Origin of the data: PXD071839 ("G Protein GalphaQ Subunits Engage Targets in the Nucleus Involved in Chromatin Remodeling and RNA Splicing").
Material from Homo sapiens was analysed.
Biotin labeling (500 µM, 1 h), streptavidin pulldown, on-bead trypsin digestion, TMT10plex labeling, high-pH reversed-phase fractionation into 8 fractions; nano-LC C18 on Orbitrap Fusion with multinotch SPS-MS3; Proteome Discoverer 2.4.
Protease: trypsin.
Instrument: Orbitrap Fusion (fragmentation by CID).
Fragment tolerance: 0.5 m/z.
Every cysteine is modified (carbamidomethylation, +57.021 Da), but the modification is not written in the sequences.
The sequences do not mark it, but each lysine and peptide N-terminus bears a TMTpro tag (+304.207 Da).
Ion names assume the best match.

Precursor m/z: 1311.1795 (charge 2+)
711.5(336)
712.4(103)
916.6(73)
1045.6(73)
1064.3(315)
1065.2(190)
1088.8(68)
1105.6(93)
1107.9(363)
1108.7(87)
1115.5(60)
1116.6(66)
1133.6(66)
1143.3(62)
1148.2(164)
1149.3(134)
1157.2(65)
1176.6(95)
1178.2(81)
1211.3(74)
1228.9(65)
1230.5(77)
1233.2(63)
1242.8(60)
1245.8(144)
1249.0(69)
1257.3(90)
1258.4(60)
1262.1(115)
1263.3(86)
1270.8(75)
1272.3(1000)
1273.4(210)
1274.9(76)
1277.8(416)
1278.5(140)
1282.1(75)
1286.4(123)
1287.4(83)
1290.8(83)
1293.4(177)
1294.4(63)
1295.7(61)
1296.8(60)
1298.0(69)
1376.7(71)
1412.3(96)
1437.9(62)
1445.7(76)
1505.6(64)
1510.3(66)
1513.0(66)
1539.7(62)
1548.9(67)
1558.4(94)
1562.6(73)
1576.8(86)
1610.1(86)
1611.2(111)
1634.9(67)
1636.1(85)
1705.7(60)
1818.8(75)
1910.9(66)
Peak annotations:
1105.6,y10
1176.6,y11 +A
1376.7,y13 +AE
1505.6,y14 +E
1576.8,y15 +A
1705.7,y16 +E
1818.8,y17 +L
916.6,b6
1045.6,b7 +E
1116.6,b8 +A
1245.8,b9 +E
1445.7,b11 +AE
1228.9,b9-NH3
1088.8,a8
Proposed peptide: VSLQALEAEAEAGAETEAMLQR, probability 90%
Modified residues: only the fixed ones | Calculated monoisotopic mass: 2620.3339 Da | Explained intensity: 15% | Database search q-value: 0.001 | Protein: NHS-like protein 3 (NHSL3, Q9P206) | Species: Homo sapiens | Precursor neutral mass: 2620.344 Da | Order not shown by the fragments: V1-A5, A10-E11, G13-R22